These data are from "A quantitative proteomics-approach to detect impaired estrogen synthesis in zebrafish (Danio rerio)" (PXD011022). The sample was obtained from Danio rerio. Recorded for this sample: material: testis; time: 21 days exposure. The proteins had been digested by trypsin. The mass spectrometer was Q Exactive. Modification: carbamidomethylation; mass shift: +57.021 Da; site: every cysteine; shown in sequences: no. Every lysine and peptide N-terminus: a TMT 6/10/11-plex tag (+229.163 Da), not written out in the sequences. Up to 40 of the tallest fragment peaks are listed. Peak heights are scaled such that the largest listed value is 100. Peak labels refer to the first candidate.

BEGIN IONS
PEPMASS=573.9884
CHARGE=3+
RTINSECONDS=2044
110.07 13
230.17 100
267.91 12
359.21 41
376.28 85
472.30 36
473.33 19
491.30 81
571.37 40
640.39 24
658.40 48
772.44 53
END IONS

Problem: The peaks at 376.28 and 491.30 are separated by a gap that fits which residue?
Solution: The residue mass of aspartate (D) is 115.03, which matches the gap of 115.02.

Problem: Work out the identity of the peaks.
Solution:
y1: 376.28
y2: 491.30
b1: 359.21
b2: 472.30
b3: 571.37
b4: 658.40
b5: 772.44
b4-18: 640.39
tag ion: 230.17

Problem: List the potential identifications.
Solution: ELVSNASDALDK
Confidence in the match: very high, 99%

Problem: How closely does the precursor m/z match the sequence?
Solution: The theoretical m/z is 573.9892, which gives an error of -1.3 ppm.